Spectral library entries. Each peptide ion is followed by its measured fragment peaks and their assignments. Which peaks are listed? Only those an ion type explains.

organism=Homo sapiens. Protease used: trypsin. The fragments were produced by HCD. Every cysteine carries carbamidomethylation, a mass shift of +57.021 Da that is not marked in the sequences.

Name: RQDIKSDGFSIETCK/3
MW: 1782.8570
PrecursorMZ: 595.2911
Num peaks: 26
101.073 135 immonium Q
120.083 999 immonium F
129.104 321 y1-H2O
130.089 83 y1-NH3
133.045 101 immonium C(cam)
147.115 144 y1
173.131 263 internal SI-CO
201.126 176 internal SI
203.070 76 internal SD
260.089 65 internal SDG
262.091 96 internal TC
285.171 82 b2
289.137 80 y2-H2O
290.122 41 y2-NH3
307.148 363 y2
383.176 73 b3-NH3
400.201 887 b3
408.198 352 y3
485.292 44 a4
513.287 459 b4
519.232 183 y4-H2O
537.242 386 y4
650.326 191 y5
719.345 59 y6-H2O
737.361 439 y6
941.462 94 y8
Posterior probability: 0.99

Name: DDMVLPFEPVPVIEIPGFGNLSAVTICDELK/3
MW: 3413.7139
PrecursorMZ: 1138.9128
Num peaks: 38
155.081 85 internal PG
169.133 160 internal PV-CO
197.128 359 internal PV
217.133 156 internal PF-CO
231.061 140 b2
243.133 95 internal IE
245.127 187 internal PF
260.196 82 y2
276.065 50 internal CD
310.212 170 internal VLP
334.107 116 a3
362.100 999 b3
374.170 628 internal PFE
393.249 51 internal PVPV
405.106 127 internal CDE
433.174 149 a4
439.254 440 internal PVIE
461.168 844 b4
471.222 176 internal PFEP
473.213 153 internal PGFGN
506.335 90 internal PVPVI
552.341 250 internal PVIEI
570.290 455 internal PFEPV
574.253 325 b5
586.298 234 internal PGFGNL
635.373 136 internal PVPVIE
664.296 415 y5
777.372 162 y6
860.929 495 y16(2+)
878.425 482 y7
947.417 139 b8
977.500 302 y8
1048.531 203 y9
1135.568 488 y10
1143.537 94 b10
1419.702 210 y13
1703.830 104 y16-NH3
1720.855 964 y16
Posterior probability: 0.99